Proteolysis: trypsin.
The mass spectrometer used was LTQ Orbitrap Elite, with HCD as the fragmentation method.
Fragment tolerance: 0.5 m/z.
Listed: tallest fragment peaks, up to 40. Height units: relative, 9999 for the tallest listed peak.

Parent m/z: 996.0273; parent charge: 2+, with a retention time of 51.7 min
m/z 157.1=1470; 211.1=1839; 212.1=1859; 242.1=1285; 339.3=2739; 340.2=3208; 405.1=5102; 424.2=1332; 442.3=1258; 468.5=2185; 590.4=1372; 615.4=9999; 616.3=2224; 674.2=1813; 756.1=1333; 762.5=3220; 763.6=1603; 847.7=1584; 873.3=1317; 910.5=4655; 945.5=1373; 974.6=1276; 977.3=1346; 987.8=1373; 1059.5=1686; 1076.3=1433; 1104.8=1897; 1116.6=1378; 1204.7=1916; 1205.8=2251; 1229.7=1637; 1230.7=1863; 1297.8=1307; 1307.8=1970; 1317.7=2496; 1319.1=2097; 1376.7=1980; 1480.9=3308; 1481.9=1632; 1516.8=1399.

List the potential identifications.
GNPNKYITEVLFPIKEE (confident, 99%)

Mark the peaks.
y3 = 405.1 | y5 = 615.4 | y5 isotope = 616.3 | b6 = 674.2 | y6 = 762.5 | y6 isotope = 763.6 | y15++ = 910.5 | y8 = 974.6 | b10 = 1116.6 | y10 = 1204.7 | b11 = 1229.7 | y11 = 1317.7 | b12 = 1376.7 | y12 = 1480.9 | y12 isotope = 1481.9

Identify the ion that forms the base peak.
The m/z 615.4 peak is y5, meaning the last 5 residues (PIKEE), charge 1+.

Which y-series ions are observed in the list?
y3, y5, y6, y8, y10, y11, y12 and y15.